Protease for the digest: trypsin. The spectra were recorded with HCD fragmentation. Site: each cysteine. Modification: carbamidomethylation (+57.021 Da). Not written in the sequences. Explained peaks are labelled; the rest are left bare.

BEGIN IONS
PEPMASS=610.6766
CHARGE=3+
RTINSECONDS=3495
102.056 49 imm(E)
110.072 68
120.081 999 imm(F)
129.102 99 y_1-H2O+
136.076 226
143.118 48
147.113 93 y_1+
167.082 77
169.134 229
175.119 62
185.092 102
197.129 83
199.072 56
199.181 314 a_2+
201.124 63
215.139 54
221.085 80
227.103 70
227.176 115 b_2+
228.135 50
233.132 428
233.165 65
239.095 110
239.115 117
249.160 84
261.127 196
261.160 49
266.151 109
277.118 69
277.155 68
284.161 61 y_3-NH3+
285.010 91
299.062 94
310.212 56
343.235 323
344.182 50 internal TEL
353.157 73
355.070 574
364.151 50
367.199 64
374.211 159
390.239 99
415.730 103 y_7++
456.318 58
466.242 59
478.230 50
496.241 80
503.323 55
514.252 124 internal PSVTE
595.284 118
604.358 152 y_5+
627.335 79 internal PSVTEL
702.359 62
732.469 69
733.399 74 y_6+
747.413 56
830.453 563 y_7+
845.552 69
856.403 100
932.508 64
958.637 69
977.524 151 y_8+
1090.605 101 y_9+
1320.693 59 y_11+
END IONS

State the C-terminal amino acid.
Lysine, i.e. K.

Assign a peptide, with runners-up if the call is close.
1. LLPSVTELFPEFRPGK (confidence 99%)

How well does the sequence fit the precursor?
Referenced to the computed m/z of 610.6769, the error is -0.4 ppm.

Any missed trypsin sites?
None were missed.